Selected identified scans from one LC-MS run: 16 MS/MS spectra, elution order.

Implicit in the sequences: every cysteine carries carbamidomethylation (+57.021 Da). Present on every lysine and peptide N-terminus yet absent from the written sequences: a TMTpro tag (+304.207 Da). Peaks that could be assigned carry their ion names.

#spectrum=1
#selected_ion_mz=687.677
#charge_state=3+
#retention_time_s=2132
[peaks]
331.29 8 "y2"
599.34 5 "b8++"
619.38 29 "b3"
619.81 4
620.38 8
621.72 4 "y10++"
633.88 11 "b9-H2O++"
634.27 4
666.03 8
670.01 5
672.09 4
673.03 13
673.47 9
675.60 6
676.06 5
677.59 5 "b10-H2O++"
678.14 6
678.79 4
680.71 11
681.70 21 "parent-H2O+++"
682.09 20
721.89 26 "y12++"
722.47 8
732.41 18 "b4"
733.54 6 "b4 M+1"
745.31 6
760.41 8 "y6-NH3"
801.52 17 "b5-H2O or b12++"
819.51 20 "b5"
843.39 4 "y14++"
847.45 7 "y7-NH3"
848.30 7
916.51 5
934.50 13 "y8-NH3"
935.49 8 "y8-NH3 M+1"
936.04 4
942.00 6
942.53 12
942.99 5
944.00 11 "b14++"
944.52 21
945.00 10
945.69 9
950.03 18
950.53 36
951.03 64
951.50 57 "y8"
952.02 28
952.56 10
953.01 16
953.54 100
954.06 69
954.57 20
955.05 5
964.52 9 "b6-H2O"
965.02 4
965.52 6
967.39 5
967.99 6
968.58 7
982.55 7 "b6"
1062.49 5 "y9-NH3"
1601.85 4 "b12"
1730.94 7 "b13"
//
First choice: ANEISYQSSSTEERR
How sure: 99%
PTMs: only the fixed ones

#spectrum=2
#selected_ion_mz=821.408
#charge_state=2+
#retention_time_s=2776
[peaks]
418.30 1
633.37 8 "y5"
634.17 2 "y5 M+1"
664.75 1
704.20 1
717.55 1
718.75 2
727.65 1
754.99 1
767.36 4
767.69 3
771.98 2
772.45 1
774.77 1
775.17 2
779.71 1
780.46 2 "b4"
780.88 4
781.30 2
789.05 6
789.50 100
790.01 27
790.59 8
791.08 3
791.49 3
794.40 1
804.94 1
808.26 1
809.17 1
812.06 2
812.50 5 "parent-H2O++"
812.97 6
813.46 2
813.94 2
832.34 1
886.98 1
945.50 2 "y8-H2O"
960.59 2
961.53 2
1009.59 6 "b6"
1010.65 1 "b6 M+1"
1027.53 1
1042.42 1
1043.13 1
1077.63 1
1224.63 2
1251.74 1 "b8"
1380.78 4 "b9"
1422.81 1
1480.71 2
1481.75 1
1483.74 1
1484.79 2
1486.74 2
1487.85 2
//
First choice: LM(ox)NTNDLEESR
How sure: 90%
PTMs: oxidation on M2

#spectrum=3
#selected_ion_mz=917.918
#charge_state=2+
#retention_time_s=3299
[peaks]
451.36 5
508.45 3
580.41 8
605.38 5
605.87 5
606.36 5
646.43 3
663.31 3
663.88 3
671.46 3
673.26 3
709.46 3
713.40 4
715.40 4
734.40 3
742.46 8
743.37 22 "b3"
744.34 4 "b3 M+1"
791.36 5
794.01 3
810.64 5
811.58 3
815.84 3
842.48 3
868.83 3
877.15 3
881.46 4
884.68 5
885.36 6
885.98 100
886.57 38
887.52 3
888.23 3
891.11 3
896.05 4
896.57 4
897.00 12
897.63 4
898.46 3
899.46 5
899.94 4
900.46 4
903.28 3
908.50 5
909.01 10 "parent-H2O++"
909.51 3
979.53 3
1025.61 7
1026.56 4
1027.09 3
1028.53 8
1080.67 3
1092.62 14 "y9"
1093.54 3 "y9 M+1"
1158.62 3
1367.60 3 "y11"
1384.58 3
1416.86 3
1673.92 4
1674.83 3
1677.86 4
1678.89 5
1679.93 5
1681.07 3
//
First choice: YCDM(ox)TESNPLER
How sure: 90%
PTMs: oxidation on M4

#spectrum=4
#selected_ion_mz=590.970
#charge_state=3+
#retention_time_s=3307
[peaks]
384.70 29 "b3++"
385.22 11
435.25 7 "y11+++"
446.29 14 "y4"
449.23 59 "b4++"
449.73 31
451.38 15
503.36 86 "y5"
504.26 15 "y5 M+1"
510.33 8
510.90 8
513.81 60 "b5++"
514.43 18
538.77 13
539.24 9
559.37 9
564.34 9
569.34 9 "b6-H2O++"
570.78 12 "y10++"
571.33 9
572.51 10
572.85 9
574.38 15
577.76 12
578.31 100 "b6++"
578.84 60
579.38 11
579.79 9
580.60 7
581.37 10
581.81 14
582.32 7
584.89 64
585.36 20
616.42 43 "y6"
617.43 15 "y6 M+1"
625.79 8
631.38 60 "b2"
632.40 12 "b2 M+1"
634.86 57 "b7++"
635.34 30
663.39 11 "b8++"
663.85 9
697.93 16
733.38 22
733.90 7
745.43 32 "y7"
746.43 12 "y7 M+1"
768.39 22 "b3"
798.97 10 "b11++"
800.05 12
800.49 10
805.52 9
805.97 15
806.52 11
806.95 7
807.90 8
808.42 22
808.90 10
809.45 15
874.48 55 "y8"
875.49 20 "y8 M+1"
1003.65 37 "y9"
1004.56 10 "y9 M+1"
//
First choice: YYHEEELGSALR
How sure: 99%
PTMs: only the fixed ones

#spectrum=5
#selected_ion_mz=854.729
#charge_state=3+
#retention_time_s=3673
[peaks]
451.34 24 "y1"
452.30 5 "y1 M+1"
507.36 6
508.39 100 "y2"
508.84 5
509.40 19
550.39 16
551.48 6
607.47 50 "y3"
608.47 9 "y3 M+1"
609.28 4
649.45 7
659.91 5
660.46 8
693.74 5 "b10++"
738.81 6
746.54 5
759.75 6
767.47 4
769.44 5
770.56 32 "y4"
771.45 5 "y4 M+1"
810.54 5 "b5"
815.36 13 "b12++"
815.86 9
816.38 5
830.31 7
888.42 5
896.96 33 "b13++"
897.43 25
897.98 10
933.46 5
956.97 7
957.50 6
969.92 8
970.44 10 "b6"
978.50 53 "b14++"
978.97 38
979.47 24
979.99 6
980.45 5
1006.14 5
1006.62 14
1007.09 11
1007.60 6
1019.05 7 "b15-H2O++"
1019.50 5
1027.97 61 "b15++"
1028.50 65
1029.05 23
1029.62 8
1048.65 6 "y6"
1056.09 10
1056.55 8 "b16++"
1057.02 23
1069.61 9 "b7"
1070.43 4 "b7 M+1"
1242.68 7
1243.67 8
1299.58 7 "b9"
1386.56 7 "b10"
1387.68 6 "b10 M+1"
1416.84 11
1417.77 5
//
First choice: GCSSNCVDDSQDYYVGK
How sure: 99%
PTMs: only the fixed ones

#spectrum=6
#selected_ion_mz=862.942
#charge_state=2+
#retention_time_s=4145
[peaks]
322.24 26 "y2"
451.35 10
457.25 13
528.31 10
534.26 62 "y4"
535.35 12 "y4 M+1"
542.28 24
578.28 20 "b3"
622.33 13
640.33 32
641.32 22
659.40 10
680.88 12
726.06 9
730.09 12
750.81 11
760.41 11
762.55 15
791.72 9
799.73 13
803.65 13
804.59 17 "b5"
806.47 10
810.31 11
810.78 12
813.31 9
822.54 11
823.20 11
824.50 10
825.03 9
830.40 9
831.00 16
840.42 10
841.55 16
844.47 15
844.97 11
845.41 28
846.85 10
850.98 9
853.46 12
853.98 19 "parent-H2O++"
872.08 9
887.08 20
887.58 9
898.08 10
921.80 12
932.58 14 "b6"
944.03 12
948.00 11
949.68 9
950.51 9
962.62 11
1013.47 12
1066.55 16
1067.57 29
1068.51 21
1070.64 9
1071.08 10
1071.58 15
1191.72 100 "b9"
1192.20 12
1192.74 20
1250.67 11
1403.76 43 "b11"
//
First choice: SADLIQSGDPDFR
How sure: 90%
PTMs: only the fixed ones

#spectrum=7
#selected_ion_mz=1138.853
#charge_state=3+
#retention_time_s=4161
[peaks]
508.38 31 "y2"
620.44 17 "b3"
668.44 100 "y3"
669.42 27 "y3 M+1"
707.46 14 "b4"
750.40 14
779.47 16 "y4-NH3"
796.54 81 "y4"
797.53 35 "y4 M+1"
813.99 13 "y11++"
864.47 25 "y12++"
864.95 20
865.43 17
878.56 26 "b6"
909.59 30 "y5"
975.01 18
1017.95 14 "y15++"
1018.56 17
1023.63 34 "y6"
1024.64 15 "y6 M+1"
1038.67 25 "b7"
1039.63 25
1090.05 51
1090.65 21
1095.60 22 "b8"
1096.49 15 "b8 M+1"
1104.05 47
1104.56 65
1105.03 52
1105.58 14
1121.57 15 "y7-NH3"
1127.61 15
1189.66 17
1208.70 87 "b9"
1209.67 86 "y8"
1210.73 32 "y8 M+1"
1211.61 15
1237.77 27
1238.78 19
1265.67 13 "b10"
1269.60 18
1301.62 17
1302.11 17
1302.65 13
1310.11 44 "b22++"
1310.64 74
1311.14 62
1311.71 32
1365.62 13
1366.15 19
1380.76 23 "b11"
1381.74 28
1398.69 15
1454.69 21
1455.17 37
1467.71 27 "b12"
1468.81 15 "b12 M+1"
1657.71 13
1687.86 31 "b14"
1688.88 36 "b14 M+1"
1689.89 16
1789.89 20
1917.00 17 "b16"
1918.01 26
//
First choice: TDVSGNCGIGDSGYTQCEADNLQCGK
How sure: 99%
PTMs: only the fixed ones

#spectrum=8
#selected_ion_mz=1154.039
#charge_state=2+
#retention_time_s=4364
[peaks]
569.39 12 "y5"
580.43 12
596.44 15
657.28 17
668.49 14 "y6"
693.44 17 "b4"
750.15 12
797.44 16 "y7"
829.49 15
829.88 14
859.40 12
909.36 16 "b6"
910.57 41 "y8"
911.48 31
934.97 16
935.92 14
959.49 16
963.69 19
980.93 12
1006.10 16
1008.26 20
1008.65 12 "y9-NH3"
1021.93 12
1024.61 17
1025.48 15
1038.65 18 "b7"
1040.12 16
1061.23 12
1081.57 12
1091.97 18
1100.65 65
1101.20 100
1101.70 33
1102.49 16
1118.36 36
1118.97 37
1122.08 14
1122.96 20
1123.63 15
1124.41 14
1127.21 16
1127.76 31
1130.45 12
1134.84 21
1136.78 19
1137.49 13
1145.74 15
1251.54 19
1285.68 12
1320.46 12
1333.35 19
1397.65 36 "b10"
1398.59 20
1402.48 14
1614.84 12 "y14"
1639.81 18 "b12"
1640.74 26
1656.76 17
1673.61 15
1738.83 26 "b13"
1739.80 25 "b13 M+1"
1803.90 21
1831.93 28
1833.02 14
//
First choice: GDSESEEDEDLEVPIPSR
How sure: 90%
PTMs: only the fixed ones

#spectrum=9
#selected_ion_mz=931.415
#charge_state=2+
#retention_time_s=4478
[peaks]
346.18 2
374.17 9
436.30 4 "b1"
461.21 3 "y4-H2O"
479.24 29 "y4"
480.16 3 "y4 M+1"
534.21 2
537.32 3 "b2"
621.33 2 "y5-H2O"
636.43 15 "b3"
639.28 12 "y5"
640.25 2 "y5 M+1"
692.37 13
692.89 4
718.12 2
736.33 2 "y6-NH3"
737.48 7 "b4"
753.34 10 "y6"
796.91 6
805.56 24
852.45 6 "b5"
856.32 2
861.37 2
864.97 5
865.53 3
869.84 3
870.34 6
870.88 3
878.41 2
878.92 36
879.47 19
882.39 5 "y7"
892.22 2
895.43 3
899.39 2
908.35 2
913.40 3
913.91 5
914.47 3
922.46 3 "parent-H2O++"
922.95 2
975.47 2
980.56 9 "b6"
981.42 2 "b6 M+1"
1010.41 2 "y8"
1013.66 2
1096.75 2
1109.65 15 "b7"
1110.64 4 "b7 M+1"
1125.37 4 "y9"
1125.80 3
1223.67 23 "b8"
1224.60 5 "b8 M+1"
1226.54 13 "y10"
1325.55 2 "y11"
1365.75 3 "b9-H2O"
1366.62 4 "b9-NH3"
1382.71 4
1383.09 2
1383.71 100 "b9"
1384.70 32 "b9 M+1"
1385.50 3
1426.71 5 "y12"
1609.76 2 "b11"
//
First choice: MTVTDQENCPEFS
How sure: 99%
PTMs: only the fixed ones

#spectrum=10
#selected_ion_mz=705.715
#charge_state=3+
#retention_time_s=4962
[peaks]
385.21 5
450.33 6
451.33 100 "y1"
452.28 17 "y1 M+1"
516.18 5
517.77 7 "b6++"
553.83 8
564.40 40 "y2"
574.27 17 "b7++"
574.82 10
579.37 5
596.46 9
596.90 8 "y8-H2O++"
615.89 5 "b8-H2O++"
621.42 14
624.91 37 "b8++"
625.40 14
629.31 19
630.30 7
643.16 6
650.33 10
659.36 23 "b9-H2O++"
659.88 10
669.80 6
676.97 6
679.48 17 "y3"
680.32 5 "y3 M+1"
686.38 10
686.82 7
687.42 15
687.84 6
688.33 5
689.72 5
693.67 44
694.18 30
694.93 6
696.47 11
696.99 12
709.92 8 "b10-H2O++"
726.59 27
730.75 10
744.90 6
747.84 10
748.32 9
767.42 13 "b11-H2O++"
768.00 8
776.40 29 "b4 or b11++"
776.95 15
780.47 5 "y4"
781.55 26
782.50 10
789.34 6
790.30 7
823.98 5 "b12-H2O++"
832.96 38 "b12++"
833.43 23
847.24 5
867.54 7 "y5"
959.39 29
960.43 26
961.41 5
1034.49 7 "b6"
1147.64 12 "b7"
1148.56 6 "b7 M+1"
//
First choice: NEDLEEITSTDLK
How sure: 99%
PTMs: only the fixed ones

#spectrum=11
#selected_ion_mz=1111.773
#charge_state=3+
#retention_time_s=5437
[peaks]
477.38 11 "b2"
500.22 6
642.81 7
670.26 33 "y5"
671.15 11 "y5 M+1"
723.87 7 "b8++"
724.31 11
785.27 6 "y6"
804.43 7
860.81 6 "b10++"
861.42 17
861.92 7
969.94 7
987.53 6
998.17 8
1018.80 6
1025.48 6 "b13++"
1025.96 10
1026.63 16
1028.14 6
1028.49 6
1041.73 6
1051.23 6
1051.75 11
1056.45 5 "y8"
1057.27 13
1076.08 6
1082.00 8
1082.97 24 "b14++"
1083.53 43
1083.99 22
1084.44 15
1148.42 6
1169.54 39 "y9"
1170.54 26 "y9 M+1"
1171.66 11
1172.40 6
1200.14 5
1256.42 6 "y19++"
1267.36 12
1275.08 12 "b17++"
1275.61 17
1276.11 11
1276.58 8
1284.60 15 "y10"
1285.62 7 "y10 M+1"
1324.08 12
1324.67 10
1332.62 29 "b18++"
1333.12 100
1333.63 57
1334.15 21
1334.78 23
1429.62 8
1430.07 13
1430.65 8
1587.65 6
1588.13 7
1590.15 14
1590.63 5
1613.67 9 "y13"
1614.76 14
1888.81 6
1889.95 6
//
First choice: GDWCYCHYCNSELDIRDDPCCSF
How sure: 90%
PTMs: only the fixed ones

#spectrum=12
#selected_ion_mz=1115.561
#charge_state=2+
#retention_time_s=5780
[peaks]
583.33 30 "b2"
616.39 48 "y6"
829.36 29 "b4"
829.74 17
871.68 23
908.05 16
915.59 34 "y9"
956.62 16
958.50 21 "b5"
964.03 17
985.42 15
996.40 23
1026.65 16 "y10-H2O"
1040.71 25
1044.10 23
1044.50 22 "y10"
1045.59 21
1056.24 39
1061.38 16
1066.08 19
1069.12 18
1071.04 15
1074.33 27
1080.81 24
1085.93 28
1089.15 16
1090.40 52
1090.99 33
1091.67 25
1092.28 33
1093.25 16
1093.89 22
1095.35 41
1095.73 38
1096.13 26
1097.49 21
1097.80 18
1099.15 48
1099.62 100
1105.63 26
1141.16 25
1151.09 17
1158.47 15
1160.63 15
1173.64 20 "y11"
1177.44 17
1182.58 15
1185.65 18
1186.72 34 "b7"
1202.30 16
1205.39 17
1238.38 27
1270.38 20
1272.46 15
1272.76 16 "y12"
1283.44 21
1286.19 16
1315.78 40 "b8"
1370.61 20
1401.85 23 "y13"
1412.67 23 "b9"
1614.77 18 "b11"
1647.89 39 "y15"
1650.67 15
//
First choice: YDFVEVEEPSDGTILGR
How sure: 99%
PTMs: only the fixed ones

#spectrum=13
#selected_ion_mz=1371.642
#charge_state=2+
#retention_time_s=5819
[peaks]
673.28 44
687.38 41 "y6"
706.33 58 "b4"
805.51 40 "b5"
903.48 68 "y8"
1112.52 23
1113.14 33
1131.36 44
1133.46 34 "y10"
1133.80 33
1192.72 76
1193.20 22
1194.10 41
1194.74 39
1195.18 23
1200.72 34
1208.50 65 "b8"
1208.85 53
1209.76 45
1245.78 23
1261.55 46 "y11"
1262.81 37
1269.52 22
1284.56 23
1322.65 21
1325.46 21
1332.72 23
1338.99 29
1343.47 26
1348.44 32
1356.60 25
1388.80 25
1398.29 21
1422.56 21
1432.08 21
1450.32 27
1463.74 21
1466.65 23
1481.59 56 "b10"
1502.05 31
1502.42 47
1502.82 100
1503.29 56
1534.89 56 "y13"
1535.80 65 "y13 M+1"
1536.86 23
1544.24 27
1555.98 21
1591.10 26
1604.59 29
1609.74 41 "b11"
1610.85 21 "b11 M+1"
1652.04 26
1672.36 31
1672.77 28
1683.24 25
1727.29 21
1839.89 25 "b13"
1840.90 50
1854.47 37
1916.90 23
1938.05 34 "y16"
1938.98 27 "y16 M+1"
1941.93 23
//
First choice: DNGDVCQDCIQMVTDIQTAVR
How sure: 90%
PTMs: only the fixed ones

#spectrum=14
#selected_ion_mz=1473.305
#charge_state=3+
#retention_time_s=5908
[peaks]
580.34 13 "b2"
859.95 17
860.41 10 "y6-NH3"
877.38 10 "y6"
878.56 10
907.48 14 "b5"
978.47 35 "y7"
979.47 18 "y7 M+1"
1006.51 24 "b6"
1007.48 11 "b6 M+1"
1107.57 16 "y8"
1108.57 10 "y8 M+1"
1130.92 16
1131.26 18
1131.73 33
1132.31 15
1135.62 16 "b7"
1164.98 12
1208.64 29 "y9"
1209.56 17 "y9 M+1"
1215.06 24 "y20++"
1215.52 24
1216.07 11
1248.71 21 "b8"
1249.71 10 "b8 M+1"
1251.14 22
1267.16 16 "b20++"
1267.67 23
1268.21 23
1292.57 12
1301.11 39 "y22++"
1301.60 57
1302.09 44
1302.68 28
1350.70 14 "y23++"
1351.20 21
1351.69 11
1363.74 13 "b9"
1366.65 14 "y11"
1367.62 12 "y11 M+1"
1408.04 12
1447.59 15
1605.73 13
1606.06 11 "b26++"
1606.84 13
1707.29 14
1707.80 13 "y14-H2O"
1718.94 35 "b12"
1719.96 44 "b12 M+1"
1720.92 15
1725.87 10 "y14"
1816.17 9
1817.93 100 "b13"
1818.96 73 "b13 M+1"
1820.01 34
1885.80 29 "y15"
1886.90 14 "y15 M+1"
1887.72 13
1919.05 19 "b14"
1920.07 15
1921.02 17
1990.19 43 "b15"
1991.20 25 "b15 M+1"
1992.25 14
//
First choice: CDPTEVELDNQIVTATQSNICDEDSATETCYTYDR
How sure: 99%
PTMs: only the fixed ones

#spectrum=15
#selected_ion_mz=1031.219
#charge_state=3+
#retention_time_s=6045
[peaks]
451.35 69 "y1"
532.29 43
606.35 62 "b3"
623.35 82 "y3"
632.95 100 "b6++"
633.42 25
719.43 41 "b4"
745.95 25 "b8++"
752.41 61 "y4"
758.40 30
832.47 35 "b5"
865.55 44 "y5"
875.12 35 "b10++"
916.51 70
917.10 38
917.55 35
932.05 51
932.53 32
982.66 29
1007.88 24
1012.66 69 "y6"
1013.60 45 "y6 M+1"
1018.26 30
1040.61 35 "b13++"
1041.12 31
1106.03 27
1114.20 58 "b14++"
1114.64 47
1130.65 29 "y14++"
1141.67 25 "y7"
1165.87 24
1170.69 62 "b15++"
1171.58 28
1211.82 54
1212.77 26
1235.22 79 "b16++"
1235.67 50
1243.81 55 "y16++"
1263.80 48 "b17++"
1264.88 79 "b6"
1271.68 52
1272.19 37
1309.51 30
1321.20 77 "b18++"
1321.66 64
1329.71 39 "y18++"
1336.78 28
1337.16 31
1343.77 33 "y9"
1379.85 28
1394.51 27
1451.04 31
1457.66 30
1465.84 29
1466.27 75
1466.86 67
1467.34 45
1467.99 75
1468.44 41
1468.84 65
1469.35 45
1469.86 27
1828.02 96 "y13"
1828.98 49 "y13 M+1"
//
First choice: EGDILKPEEETTEFLEGDK
How sure: 99%
PTMs: only the fixed ones

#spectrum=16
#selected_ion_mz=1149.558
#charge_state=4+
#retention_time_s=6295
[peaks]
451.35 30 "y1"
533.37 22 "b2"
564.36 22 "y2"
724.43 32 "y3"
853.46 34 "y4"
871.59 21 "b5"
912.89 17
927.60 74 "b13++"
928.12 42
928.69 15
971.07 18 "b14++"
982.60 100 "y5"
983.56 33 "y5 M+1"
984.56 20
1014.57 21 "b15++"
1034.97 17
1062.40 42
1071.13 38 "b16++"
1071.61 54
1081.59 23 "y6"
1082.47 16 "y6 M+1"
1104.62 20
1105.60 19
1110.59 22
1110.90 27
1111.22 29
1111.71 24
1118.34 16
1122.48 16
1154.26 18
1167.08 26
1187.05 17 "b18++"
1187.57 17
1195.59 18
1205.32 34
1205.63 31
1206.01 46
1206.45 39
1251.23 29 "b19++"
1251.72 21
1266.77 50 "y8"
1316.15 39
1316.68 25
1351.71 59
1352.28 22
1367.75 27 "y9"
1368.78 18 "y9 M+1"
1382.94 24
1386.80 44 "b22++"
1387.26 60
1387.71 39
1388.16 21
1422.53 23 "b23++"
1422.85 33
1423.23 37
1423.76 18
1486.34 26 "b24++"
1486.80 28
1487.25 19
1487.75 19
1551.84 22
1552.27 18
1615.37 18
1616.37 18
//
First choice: LDPQLQLHCSDEISSLCAEEAAAQEQTGQVEECLK
How sure: 99%
PTMs: only the fixed ones

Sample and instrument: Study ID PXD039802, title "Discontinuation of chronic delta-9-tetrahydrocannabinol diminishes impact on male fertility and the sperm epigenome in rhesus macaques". organism=Macaca mulatta. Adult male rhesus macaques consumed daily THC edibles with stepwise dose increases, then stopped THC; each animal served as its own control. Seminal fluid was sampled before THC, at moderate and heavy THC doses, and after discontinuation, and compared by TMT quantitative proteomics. Experimental condition: run type: fraction series; material: seminal fluid; mixed conditions: pre-THC, moderate THC, heavy THC and post-discontinuation samples plus pooled reference. The proteins underwent trypsin digestion. Tandem mass spectra were obtained on Orbitrap Fusion. Fragments were measured at unit resolution, so match them within 0.5 m/z.